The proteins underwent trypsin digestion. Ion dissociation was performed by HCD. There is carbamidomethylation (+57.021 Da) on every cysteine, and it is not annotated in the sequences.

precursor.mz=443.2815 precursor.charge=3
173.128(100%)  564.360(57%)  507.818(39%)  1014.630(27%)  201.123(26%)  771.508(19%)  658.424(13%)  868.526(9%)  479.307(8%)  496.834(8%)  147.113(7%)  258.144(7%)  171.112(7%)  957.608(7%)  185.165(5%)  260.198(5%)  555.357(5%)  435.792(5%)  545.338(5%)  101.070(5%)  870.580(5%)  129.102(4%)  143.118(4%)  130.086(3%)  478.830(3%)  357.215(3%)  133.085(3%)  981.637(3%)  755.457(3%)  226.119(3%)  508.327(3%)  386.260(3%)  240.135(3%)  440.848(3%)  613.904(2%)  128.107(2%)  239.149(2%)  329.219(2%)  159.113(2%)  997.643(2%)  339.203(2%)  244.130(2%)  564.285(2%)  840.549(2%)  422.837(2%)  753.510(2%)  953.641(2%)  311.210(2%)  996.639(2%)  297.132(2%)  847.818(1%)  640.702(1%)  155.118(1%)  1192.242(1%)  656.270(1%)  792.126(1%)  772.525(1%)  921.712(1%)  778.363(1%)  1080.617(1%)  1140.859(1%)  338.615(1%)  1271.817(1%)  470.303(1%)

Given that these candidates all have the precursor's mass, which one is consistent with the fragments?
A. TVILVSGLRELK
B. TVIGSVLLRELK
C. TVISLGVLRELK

B.

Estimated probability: 0.99
Fragment ions: y1 = 147.113; y2 = 260.198; y4 = 545.338; y5 = 658.424; y6 = 771.508; y6 2+ = 386.260; y7 = 870.580; y7 2+ = 435.792; y8 = 957.608; y8 2+ = 479.307; y9 = 1014.630; y9 2+ = 507.818; y10 2+ = 564.360; b2 = 201.123; b9 2+ = 470.303; y1-H2O = 129.102; y1-NH3 = 130.086; y10-H2O 2+ = 555.357; a2 = 173.128; internal IG-CO = 143.118; internal IG = 171.112; internal GSV-H2O = 226.119; internal IGS-H2O = 240.135; internal GSV = 244.130; internal IGS = 258.144; internal VIGS = 357.215